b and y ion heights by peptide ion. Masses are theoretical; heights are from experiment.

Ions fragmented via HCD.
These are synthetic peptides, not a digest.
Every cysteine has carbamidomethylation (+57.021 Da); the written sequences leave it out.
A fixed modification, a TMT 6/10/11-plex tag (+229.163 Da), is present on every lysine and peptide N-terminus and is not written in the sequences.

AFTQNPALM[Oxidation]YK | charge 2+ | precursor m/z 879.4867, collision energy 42
<pre>
301.207|100% "b_1"
376.276|45% "y_1"
448.276|55% "b_2"
539.339|32% "y_2"
549.323|36% "b_3"
677.382|33% "b_4"
686.374|1% "y_3"
729.387|1% "y_10++"
791.425|43% "b_5"
799.459|1% "y_4"
888.478|6% "b_6"
959.515|13% "b_7"
967.548|1% "y_6"
1072.599|4% "b_8"
</pre>

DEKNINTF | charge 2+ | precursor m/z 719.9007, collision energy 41
<pre>
166.086|9% "y_1"
267.134|8% "y_2"
345.197|60% "b_1"
473.274|100% "b_4++"
474.240|38% "b_2"
529.816|29% "b_5++"
586.837|64% "b_6++"
637.361|6% "b_7++"
831.498|7% "b_3"
945.541|28% "b_4"
965.562|6% "y_6"
1094.604|8% "y_7"
1172.668|4% "b_6"
</pre>

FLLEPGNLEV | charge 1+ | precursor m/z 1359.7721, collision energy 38
<pre>
377.239|88% "b_1"
490.323|100% "b_2"
603.407|61% "b_3"
628.330|5% "y_6"
732.449|49% "b_4"
829.502|3% "b_5"
886.524|2% "b_6"
1000.567|4% "b_7"
</pre>

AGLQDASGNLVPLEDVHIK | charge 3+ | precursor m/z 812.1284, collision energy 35
<pre>
301.207|6% "b_1"
313.713|17% "y_3++"
358.229|9% "b_2"
363.247|3% "y_4++"
376.276|60% "y_1"
420.761|2% "y_5++"
471.313|22% "b_3"
485.282|4% "y_6++"
489.360|53% "y_2"
541.824|4% "y_7++"
590.350|25% "y_8++"
599.371|25% "b_4"
626.419|53% "y_3"
696.427|3% "y_10++"
714.398|58% "b_5"
725.487|24% "y_4"
785.435|36% "b_6"
840.514|13% "y_5"
872.468|16% "b_7"
929.489|24% "b_8"
969.557|12% "y_6"
1043.532|100% "b_9"
1082.641|5% "y_7"
1156.616|37% "b_10"
1179.693|83% "y_8"
1255.684|23% "b_11"
1278.762|4% "y_9"
1465.821|3% "b_13"
</pre>

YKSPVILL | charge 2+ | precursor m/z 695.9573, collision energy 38
<pre>
245.186|5% "y_2"
393.234|3% "b_1"
467.792|3% "b_4++"
517.326|100% "b_5++"
573.868|65% "b_6++"
630.410|17% "b_7++"
750.491|2% "b_2"
837.523|2% "b_3"
1033.645|5% "b_5"
1146.729|2% "b_6"
</pre>

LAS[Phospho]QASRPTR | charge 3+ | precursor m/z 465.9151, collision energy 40
<pre>
175.119|81% "y_1"
187.113|12% "y_3++"
265.164|5% "y_4++"
276.167|8% "y_2"
308.680|10% "y_5++"
343.254|43% "b_1"
344.198|8% "y_6++"
373.219|100% "y_3"
408.228|19% "y_7++"
414.291|32% "b_2"
</pre>